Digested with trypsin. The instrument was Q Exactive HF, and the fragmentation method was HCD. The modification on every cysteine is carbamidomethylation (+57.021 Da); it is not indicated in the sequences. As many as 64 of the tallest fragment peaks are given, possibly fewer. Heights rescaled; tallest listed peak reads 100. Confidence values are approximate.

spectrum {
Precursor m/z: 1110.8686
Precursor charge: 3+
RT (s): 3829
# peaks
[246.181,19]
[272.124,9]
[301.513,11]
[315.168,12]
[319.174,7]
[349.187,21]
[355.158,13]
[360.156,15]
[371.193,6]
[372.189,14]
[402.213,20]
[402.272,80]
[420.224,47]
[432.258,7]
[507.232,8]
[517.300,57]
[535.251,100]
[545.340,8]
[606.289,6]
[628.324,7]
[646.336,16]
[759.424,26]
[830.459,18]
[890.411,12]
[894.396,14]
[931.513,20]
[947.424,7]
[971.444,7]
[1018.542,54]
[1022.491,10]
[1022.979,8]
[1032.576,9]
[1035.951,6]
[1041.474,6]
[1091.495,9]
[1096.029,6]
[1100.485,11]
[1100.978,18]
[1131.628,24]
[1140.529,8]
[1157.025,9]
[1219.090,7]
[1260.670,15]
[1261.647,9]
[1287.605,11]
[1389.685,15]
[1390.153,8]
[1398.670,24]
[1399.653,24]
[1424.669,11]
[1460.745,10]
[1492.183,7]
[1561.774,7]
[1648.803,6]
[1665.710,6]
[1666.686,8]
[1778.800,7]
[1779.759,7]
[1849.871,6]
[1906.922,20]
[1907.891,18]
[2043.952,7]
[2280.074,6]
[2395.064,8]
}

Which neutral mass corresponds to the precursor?
Neutral mass: 3329.584 Da; formula: (m/z − 1.00728) × 3.

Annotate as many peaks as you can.
246.181 -> y2; 272.124 -> int(N[Deamidated]GV); 315.168 -> int(KAD); 349.187 -> b3; 360.156 -> int(DPF); 371.193 -> int(N[Deamidated]GVV); 372.189 -> int(GKAD); 402.213 -> b4-H2O; 402.272 -> y4; 420.224 -> b4; 517.300 -> y5; 535.251 -> b5; 606.289 -> int(PFDFV); 628.324 -> y6-H2O; 646.336 -> y6; 759.424 -> y7; 830.459 -> y8; 894.396 -> b8; 931.513 -> y9; 971.444 -> b19++; 1018.542 -> y10; 1022.491 -> y21++; 1035.951 -> b20++; 1041.474 -> b9; 1091.495 -> b21-H2O++; 1096.029 -> y22++; 1100.485 -> b21++; 1100.978 -> b21++ M+1; 1131.628 -> y11; 1140.529 -> b10; 1157.025 -> b22++; 1219.090 -> y24++; 1260.670 -> y12; 1287.605 -> b11; 1389.685 -> y13; 1390.153 -> y27-NH3++; 1398.670 -> y27++; 1424.669 -> b12; 1460.745 -> y14; 1561.774 -> y15; 1648.803 -> y16; 1665.710 -> b16-NH3; 1849.871 -> y19; 1906.922 -> y20; 2043.952 -> y21

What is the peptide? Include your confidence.
YGKADPFDFVFHGGSGSTAEEISTALEN[Deamidated]GVVK (0.99)

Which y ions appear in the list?
y2, y4, y5, y6, y7, y8, y9, y10, y11, y12, y13, y14, y15, y16, y19, y20, y21, y22, y24 and y27.